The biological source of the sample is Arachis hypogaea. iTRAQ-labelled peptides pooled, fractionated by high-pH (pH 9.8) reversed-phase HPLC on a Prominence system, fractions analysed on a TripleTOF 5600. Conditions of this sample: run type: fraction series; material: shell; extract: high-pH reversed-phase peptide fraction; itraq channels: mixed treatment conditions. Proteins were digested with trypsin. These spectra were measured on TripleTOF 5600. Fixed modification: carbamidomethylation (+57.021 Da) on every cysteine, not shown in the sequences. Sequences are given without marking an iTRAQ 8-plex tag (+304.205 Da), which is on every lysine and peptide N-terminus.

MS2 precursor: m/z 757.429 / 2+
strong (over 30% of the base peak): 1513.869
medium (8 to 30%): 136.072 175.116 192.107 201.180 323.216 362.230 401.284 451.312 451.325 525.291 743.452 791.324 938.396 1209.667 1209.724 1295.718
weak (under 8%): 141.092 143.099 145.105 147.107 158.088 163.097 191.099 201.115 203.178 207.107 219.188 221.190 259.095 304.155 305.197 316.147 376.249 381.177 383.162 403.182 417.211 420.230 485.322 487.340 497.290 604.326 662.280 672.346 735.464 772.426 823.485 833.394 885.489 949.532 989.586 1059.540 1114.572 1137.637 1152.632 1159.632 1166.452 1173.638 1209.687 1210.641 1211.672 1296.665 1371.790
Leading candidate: GYFVLNDILR
Conf.: 99%
Modified residues: only the fixed ones; Elemental formula: C64[13C]7H112N17[15N]O18; Intensity explained: 17%; Bonds covered: 5 of 9; Observed mass: 1512.843 Da
Assignments:
175.116 y1
401.284 y3
743.452 y6
989.586 y8
1152.632 y9
362.230 b1
525.291 b2
158.088 y1-17
1209.667 b8-17
497.290 a2